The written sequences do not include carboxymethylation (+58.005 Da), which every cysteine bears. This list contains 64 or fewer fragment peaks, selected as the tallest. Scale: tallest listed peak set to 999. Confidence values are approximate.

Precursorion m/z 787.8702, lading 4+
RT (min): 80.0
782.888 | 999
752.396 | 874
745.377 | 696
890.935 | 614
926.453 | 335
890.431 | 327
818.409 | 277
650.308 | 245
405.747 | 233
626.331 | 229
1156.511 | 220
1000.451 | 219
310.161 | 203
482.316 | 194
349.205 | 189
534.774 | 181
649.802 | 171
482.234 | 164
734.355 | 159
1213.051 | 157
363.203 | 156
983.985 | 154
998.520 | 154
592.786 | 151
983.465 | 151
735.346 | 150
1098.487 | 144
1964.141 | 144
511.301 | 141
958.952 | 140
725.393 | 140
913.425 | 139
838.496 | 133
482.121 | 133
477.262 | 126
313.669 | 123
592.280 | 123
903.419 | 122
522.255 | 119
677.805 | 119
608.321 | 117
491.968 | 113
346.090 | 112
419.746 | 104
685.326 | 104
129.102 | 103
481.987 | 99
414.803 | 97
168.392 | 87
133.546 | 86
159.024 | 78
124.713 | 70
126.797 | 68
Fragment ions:
y8	913.425
y9 +S	1000.451
y10²⁺ +K[Biotin]	677.805
y11²⁺ +L	734.355
y12²⁺ +P	782.888
y12³⁺	522.255
y13²⁺ +A	818.409
y15²⁺ +GS	890.431
y17²⁺ +DA	983.465
y19²⁺ +DD	1098.487
b4	511.301
b5 +D	626.331
b5²⁺	313.669
b6 +V	725.393
b6²⁺	363.203
b7 +L	838.496
b7²⁺	419.746
b8²⁺ +D	477.262
b9²⁺ +D	534.774
b10²⁺ +D	592.280
b11²⁺ +D	649.802
b12²⁺ +A	685.326
y1-H2O	129.102
b5-H2O	608.321
DDD internal	346.090
b10²⁺ 13C	592.786
b11²⁺ 13C	650.308
y15²⁺ 13C	890.935
What it could be:
* RKPEDVLDDDDAGSAPLK[Biotin]SSGQHQNDK 90%
Chemical formula: C129H206N40O50S
Monoisotopic mass: 3147.4527 Da
Precursor error: -0.3 ppm
Matched intensity: 54%
Bond coverage: 15 of 26
Organism: Homo sapiens
Order not fixed by the main ion series: R1-E4, G13-S14, S20-K27

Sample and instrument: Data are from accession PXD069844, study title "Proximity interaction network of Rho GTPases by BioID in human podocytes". In terms of species, the sample is from Homo sapiens. Sample conditions: material: immortalized podocytes, streptavidin pulldown; treatment: BioID bait Rac1; genotype: wild type. Proteins were cut into peptides with trypsin. MS used: Orbitrap Fusion.